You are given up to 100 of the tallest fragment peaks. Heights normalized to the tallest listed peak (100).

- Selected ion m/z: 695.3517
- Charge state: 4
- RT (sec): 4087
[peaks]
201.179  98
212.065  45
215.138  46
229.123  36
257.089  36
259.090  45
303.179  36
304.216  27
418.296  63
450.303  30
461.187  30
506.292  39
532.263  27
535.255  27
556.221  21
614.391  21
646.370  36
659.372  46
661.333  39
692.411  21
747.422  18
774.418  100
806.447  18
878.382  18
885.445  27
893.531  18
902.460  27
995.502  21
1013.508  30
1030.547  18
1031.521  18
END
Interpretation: (itraq8)-INNEIDQLMNQMQQIETQQR (90%)
Mods: an iTRAQ 8-plex tag on the N-terminus
Calculated monoisotopic mass: 2777.3743 Da
Explained intensity: 35%
Protein match: Structural maintenance of chromosomes protein 3 (Smc3, P97690)
Organism: Rattus norvegicus
Stretches of unproven order: E4-M12, E16-Q18, Q19-R20
Interpreted peaks:
y2+: 303.18
y5+: 661.33
y6+: 774.42
y7+: 902.46
y8+: 1030.55
b1+: 418.30
b3+: 646.37
y7-NH3+: 885.45
y8-NH3+: 1013.51

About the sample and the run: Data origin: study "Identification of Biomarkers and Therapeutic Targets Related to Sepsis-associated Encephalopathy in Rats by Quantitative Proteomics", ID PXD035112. Organism(s): Rattus norvegicus. The sample: strain: Sprague-Dawley; material: whole brain tissue; time: 24 h after surgery; mixed groups: cecal ligation and puncture sepsis and sham surgery. Proteolytic enzyme: trypsin. What were the spectra measured on? TripleTOF 5600.